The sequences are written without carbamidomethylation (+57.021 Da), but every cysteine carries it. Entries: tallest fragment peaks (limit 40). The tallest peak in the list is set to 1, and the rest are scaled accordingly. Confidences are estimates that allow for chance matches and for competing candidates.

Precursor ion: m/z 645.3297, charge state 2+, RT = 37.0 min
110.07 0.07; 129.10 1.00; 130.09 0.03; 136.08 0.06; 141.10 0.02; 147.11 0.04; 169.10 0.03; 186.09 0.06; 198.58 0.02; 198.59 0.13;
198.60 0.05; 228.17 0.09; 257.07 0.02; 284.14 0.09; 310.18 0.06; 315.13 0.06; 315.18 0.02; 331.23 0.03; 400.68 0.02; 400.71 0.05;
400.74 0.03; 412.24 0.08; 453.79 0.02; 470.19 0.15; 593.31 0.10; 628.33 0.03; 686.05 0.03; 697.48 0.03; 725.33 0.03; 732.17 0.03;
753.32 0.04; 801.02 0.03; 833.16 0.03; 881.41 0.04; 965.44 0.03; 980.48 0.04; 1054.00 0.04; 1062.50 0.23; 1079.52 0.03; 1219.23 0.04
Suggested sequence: KVPAGEDPWKY
Probability: 0.90
Lower-ranked matches: none
PTMs: none
Formula: C61H88N14O17
Mass error: -0.3 ppm
Matched intensity: 28%
Cleavages seen: 4 of 10
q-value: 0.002
Measured neutral mass: 1288.645 Da
Order not shown by the fragments: K1-V2, A4-D7, P8-W9, K10-Y11
Marked peaks:
310.18	y2
593.31	y4
965.44	y8
1062.50	y9
228.17	b2
980.48	b9
412.24	PWK internal
470.19	PAGED internal
136.08	immonium Y

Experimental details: Sample from Schistosoma mansoni. Recorded for this sample: material: esophageal fragment; time: adult, 45 days after mouse infection. Cleaved with trypsin.